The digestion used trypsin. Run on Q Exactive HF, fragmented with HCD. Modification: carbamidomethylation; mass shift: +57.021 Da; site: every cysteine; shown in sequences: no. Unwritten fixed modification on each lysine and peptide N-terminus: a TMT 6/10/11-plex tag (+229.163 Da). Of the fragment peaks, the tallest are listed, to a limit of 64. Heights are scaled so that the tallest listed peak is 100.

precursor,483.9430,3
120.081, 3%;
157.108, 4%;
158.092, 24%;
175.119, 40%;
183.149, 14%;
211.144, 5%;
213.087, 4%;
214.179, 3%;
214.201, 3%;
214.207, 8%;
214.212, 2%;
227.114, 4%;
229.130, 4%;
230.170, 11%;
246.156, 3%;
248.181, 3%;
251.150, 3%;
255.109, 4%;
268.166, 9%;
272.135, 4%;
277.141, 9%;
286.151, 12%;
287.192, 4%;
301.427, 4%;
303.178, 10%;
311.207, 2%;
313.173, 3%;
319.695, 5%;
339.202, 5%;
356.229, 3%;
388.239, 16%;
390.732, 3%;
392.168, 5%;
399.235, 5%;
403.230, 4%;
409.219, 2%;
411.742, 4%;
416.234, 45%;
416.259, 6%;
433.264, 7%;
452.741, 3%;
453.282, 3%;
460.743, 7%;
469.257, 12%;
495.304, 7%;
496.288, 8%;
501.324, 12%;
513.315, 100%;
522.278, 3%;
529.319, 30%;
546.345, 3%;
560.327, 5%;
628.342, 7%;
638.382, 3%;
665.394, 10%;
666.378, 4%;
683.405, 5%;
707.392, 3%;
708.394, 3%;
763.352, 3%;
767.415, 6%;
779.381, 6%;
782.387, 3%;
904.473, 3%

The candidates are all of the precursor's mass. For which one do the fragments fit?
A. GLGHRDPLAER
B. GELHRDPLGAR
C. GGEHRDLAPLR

Final answer: B, GELHRDPLGAR.

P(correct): 99%
Peak annotations: 157.108 y1-18 | 158.092 y1-17 | 175.119 y1 | 183.149 internal PL-28 | 211.144 internal PL | 213.087 internal DP | 229.130 y2-17 | 230.170 tag ion | 246.156 y2 | 251.150 internal LH | 268.166 internal PLG | 272.135 internal RD | 286.151 y3-17 | 287.192 b1 | 303.178 y3 | 339.202 internal PLGA | 388.239 a2 | 399.235 y4-17 | 403.230 b5-17(2+) | 411.742 b5(2+) | 416.234 b2 | 416.259 y4 | 452.741 y8-17(2+) | 460.743 b6-17(2+) | 469.257 b6(2+) | 496.288 y5-17 | 501.324 a3 | 513.315 y5 | 522.278 internal LHRD | 529.319 b3 | 628.342 y6 | 638.382 a4 | 666.378 b4 | 767.415 y7-17 | 904.473 y8-17